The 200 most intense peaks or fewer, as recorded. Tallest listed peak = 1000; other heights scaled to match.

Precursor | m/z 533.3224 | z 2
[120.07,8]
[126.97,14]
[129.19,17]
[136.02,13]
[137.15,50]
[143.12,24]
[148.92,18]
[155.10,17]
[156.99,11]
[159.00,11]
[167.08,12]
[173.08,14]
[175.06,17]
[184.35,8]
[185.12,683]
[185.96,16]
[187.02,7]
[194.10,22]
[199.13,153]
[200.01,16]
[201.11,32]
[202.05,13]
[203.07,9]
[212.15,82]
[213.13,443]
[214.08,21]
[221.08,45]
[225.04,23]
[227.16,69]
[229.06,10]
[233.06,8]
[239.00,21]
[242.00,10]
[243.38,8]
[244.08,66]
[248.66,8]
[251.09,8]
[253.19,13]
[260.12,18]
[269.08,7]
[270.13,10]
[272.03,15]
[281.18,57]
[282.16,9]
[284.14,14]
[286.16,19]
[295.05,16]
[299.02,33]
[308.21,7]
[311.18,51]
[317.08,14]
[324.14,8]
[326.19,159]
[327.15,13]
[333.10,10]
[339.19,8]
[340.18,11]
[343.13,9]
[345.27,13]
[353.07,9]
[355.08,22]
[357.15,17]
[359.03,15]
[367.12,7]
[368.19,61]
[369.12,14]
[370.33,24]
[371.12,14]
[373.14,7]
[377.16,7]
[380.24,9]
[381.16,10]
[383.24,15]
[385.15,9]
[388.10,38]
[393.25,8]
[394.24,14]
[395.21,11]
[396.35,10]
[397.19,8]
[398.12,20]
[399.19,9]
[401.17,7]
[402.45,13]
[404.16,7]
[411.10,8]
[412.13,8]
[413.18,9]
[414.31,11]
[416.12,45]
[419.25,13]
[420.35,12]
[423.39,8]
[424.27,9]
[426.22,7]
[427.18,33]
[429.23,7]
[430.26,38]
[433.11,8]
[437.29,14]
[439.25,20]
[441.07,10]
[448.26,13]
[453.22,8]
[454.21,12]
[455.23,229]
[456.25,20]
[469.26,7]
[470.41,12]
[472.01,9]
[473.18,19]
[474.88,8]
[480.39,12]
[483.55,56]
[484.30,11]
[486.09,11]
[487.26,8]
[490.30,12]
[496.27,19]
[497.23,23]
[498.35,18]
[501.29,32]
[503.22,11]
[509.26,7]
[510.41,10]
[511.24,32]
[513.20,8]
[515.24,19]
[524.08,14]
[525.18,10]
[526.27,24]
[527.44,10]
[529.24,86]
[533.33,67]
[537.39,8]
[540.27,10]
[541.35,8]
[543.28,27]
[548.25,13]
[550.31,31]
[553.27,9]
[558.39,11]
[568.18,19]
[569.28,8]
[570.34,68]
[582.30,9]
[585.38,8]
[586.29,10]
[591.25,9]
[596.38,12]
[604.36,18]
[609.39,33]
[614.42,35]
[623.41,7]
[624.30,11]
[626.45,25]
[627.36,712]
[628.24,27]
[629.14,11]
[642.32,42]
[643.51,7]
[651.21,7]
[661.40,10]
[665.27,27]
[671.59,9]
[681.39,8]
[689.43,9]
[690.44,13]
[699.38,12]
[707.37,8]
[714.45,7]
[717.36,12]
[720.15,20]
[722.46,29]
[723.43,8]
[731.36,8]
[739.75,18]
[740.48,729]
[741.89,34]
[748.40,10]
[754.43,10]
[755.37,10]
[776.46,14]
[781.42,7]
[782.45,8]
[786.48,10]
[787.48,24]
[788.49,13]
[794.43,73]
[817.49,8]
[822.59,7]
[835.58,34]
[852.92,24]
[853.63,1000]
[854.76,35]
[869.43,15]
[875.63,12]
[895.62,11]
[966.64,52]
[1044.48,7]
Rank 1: VIILGDSGVGK(+8)
Probability correct: 0.99
Other contenders: none
Monoisotopic mass: 1064.6321 Da | Matched intensity: 60% | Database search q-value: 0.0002
Annotation: 137.15 = y1-H2O, 185.12 = a2, 194.10 = y2-H2O, 212.15 = y2, 213.13 = b2, 311.18 = y3, 326.19 = b3, 368.19 = y4, 369.12 = y4+i, 455.23 = y5, 456.25 = y5+i, 570.34 = y6, 609.39 = y7-H2O, 627.36 = y7, 628.24 = y7+i, 722.46 = y8-H2O, 723.43 = y8-H2O+i, 740.48 = y8, 853.63 = y9, 854.76 = y9+i, 966.64 = y10

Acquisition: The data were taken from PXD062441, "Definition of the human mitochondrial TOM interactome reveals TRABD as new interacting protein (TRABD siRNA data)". organism=Homo sapiens. Protease for the digest: trypsin. Instrument used: Orbitrap Ascend. Fragmentation used: HCD. Fragment masses are of low resolution, good to about 0.5 m/z.